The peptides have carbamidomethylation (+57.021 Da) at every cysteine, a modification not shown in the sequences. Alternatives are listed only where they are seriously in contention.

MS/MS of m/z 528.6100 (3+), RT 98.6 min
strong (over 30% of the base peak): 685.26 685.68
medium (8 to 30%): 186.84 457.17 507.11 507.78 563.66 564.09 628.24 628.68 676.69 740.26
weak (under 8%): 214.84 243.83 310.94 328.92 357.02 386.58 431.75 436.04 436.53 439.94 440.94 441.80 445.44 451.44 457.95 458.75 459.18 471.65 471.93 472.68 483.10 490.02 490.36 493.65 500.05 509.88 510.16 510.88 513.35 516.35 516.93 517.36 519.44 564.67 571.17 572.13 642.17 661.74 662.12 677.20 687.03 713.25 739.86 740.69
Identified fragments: y7^2+ = 436.04 | y8^2+ = 471.65 | y9^2+ = 507.11 | y10^2+ = 563.66 | y11^2+ = 628.24 | y12^2+ = 685.26 | y12^3+ = 457.17 | b2 = 214.84 | b5 = 571.17 | a2 = 186.84 | y12-NH3^2+ or y12-H2O^2+ = 676.69 | b5 M+1 = 572.13
First choice: DVNELAAVIHEAFR (99%)
Formula: C70H110N20O22 | Monoisotopic mass: 1582.8104 Da | Matched intensity: 52% | Bonds covered: 6 of 13 | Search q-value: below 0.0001 | Residues the ladder does not order: D1-V2, V8-R14

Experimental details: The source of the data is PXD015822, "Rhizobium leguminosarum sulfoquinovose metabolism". Sample origin: Rhizobium cf. leguminosarum. Recorded for this sample: material: whole cell lysate; treatment: sulfoquinovose. Proteolysis was carried out with trypsin. Acquisition details: instrument LTQ Orbitrap Elite, fragmentation CID. Expect fragment mass errors of up to 0.5 m/z.